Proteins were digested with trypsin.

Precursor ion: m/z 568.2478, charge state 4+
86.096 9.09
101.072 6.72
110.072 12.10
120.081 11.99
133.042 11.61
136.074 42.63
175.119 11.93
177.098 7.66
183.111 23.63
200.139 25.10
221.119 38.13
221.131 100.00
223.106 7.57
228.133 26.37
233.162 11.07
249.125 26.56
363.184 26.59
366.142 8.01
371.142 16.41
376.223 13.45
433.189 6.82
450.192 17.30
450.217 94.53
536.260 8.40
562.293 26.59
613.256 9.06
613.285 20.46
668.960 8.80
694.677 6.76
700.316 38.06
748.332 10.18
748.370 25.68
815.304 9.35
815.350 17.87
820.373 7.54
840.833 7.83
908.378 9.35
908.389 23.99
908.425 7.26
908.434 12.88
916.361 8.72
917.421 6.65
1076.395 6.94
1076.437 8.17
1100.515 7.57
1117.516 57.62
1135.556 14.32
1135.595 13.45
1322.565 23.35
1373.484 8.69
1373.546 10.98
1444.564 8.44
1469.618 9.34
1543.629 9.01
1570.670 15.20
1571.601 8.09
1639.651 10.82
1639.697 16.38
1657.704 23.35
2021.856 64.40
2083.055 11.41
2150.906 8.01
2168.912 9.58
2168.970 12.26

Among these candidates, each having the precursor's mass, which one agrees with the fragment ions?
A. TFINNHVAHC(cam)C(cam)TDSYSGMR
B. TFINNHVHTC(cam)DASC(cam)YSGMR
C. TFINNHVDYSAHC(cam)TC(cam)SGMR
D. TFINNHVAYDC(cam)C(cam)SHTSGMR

A: TFINNHVAHC(cam)C(cam)TDSYSGMR. Matches among the b and y ions: 17 for A, 11 for B, 10 for C and 11 for D.

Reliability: confident
Assigned peaks: 221.131 a2, 450.217 y4, 2021.856 y17, 136.074 Y immonium, 700.316 y6, 363.184 y3, 249.125 b2, 1657.704 b14, 613.285 y5, 815.350 y7, 450.192 y8-NH3^2, 1639.697 b14-H2O, 1570.670 b13, 110.072 H immonium, 120.081 F immonium, 175.119 y1, 133.042 C(cam) immonium, 2168.912 y18, 86.096 L/I immonium, 1543.629 y13, 916.361 y8, 1373.484 y11, 1444.564 y12, 1076.437 y18-NH3^2, 2150.906 y18-H2O, 840.833 y14^2, 820.373 b14-H2O^2, 1076.395 y9, 433.189 y4-NH3
Looks chimeric with: QVC(cam)WADAGTK/2 at m/z 568.27, with 228.133 b2, 376.223 y4, 562.293 y6, 748.370 y7, 908.389 y8